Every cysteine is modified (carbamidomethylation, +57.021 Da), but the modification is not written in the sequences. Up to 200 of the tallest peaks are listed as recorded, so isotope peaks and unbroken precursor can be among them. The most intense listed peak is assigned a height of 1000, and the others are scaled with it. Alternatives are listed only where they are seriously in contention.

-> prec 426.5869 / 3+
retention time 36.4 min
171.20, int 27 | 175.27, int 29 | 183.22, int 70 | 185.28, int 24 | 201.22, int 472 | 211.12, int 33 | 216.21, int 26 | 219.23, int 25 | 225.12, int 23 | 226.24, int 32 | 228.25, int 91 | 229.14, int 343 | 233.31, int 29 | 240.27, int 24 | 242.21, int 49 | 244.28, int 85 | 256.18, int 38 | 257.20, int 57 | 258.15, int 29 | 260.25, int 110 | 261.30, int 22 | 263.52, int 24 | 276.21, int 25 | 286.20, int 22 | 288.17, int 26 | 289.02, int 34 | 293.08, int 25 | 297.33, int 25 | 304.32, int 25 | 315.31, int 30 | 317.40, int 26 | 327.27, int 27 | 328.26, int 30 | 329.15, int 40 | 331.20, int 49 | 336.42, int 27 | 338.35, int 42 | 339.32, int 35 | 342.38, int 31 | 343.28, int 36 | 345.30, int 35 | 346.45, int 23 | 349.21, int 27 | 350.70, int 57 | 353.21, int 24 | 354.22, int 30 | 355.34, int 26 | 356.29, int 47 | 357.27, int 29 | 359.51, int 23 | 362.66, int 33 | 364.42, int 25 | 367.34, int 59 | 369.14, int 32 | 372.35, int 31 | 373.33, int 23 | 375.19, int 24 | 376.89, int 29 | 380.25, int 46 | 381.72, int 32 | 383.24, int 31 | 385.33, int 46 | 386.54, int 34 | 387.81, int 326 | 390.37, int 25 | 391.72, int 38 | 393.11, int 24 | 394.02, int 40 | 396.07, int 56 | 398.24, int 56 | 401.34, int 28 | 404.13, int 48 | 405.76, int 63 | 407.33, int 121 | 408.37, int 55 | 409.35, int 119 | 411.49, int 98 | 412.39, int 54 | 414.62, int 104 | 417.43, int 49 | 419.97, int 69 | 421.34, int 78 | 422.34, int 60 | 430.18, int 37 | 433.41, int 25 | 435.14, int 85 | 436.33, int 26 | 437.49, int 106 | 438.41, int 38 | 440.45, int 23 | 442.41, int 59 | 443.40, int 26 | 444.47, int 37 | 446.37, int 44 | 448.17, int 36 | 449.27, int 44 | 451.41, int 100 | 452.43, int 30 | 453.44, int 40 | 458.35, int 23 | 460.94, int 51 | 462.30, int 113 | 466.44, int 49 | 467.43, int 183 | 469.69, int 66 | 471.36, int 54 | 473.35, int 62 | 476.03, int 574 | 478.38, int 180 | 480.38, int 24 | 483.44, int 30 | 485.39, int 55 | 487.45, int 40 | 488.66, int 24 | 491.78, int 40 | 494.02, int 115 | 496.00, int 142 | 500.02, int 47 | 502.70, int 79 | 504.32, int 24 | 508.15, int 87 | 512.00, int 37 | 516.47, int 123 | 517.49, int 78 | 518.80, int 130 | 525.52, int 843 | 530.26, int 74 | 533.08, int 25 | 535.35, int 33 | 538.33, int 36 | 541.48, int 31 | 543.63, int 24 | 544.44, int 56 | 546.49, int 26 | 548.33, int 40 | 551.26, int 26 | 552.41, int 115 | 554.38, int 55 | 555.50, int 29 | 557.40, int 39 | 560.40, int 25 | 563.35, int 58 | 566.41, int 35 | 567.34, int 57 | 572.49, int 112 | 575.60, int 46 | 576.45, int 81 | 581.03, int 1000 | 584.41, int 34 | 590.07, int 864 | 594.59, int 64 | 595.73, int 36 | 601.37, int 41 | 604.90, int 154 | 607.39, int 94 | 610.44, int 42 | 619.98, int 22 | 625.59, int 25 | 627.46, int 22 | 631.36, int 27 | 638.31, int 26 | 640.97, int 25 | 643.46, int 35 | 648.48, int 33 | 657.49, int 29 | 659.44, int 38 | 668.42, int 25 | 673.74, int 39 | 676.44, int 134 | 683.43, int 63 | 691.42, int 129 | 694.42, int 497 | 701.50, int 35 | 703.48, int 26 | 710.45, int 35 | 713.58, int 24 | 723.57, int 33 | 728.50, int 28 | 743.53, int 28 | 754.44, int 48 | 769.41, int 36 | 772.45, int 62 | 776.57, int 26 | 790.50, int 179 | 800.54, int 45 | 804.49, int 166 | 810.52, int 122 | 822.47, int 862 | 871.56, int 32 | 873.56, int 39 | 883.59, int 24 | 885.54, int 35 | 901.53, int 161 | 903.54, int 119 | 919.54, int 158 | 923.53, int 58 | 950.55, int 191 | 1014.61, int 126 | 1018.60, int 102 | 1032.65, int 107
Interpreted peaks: [(201.22, "a2"), (229.14, "b2"), (260.25, "y2"), (328.26, "b3"), (407.33, "y3"), (476.03, "y8 2+"), (478.38, "y4"), (516.47, "y9-H2O 2+"), (525.52, "y9 2+"), (581.03, "y10-H2O 2+"), (584.41, "b5"), (590.07, "y10 2+"), (607.39, "y5"), (676.44, "y6-H2O"), (694.42, "y6"), (804.49, "y7-H2O"), (822.47, "y7"), (871.56, "b8"), (950.55, "y8"), (1018.60, "b9"), (1032.65, "y9-NH3")]
Ranked matches:
  VEVKKSEAFIK - 0.99
PTMs: none
Chemical formula: C59H100N14O17
Theoretical neutral mass: 1276.7391 Da
Error: -0.2 ppm
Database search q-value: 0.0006
Source protein: Myosin-binding protein C, fast-type isoform X1 (MYBPC2, A0A6J0UT60)
Protein positions: 253-263
Organism: Pogona vitticeps
Neutral mass: 1276.739 Da
Residues the ladder does not order: I10-K11

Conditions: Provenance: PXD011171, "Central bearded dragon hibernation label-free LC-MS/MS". Organism: Pogona vitticeps. The digestion used trypsin. The experiment used Orbitrap Fusion Lumos as its mass spectrometer. MS2 resolution: low (0.5 m/z tolerance).